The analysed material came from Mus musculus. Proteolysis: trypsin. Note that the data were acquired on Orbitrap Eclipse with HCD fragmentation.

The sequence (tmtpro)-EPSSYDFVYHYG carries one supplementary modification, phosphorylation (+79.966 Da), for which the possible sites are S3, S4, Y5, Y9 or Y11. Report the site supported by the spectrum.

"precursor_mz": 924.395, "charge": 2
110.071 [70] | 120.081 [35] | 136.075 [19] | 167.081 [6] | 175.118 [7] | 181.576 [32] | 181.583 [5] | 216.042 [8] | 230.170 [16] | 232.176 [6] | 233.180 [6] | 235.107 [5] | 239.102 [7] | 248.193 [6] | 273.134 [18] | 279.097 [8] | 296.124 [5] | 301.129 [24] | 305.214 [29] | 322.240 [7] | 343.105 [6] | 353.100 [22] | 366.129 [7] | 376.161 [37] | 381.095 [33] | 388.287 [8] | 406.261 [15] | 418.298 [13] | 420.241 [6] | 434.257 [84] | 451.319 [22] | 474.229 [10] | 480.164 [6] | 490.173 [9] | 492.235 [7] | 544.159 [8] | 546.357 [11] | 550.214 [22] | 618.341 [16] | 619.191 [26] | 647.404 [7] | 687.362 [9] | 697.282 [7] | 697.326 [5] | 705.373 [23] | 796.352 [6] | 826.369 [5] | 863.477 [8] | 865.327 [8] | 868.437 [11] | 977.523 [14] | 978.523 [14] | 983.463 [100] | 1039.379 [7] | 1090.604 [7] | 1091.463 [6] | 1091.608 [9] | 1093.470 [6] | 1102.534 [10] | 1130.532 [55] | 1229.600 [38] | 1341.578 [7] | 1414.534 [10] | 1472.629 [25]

The site turns out to be Y9: (tmtpro)-EPSSYDFVY(ph)HYG. A fit to y2 at 239.102, y3 at 376.161 and b9 at 1472.629 is obtained with Y9 and not with Y11. The fragment evidence, b6 at 983.463, b7 at 1130.532 and b8 at 1229.600, agrees with Y9 but not with Y5. Putting the modification on Y9 matches b6 at 983.463, b7 at 1130.532 and b8 at 1229.600; putting it on S4 does not.

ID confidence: firm, 99%
Peak identities: b6 (983.463) | b1 (434.257) | immonium H (110.071) | b7 (1130.532) | b8 (1229.600) | y3 (376.161) | immonium F (120.081) | internal Y(ph)H (381.095) | tag ion (305.214) | y4 (619.191) | b9 (1472.629) | internal HY (301.129) | b4 (705.373) | internal PSSYD (550.214) | internal Y(ph)H-CO (353.100) | immonium Y (136.075) | internal HY-CO (273.134) | b3 (618.341) | a1 (406.261) | b5 (868.437) | a7 (1102.534) | y11 (1414.534) | b4-H2O (687.362) | internal FVY(ph) (490.173) | internal Y(ph)HY (544.159) | y6 (865.327) | immonium Y(ph) (216.042) | internal YD (279.097) | internal SYD (366.129) | internal PSSYDF (697.282) | y2 (239.102) | internal VY(ph)H (480.164) | internal VY(ph) (343.105)